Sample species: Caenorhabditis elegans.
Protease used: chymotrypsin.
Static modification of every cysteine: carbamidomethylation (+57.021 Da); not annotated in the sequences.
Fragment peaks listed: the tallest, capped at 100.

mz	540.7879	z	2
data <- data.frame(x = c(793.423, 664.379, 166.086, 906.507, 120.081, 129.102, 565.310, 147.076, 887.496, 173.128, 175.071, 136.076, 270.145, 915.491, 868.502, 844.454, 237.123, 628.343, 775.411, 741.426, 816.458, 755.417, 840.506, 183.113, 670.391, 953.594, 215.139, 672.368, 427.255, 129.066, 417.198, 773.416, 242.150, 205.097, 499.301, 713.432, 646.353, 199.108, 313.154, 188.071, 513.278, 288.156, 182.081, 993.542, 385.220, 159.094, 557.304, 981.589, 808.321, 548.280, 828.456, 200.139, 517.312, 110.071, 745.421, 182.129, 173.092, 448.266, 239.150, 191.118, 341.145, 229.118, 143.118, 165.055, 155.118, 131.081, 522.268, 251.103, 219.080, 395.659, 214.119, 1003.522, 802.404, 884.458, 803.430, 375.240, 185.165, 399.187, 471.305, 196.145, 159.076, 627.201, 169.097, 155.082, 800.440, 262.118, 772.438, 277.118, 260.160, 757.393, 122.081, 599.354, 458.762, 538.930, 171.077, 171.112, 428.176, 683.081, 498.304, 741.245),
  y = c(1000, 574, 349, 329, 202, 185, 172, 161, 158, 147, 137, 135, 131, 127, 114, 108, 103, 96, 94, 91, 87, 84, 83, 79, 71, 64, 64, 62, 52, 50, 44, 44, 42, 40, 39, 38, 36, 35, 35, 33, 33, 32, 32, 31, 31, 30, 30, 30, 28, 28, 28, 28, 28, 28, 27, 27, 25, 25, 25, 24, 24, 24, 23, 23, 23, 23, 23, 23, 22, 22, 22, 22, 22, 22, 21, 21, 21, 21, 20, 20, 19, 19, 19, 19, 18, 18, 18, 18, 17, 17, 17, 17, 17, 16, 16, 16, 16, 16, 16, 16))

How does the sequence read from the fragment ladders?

Neutral precursor mass: 1079.561 Da, from m/z 540.7879 at charge 2+.

y ions: C-terminus first, starting mass water plus a proton (19.018):
y1 166.086: +147.068 = F
y2 237.123: +71.037 = A
y 565.310: +328.187 = an unread stretch
y 664.379: +99.069 = V
y 793.423: +129.044 = E
y 906.507: +113.084 = L/I
y 993.542: +87.035 = S
Remainder from the last y ion to MH+: 87.03 = S

The b ions, taken from the N-terminus, build up from a proton (1.007):
b2 175.071: +174.064 = maybe S + S
b3 288.156: +113.085 = L/I
b4 417.198: +129.042 = E
b6 672.368: +255.170 = possibly R + V (order not shown)
b7 773.416: +101.048 = T
b8 844.454: +71.038 = A
b9 915.491: +71.037 = A
Difference between MH+ less water and the last b ion: 147.07 = F

From b 672.368, y 565.310 and the neutral mass: 156.10 = R

The match is SSIEVRTAAF (calculated mass 1079.561 Da). These steps cannot tell L from I.

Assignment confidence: 0.99
Fragment annotation:
166.09 → y1
237.12 → y2
565.31 → y5
664.38 → y6
793.42 → y7
906.51 → y8
993.54 → y9
175.07 → b2
288.16 → b3
417.20 → b4
672.37 → b6
773.42 → b7
844.45 → b8
915.49 → b9
548.28 → y5-NH3
775.41 → y7-H2O
270.15 → b3-H2O
399.19 → b4-H2O
147.08 → a2
260.16 → a3
745.42 → a7
816.46 → a8
887.50 → a9
155.08 → internal TA-H2O
173.09 → internal TA
229.12 → internal EV
385.22 → internal EVR
498.30 → internal IEVR
120.08 → immonium F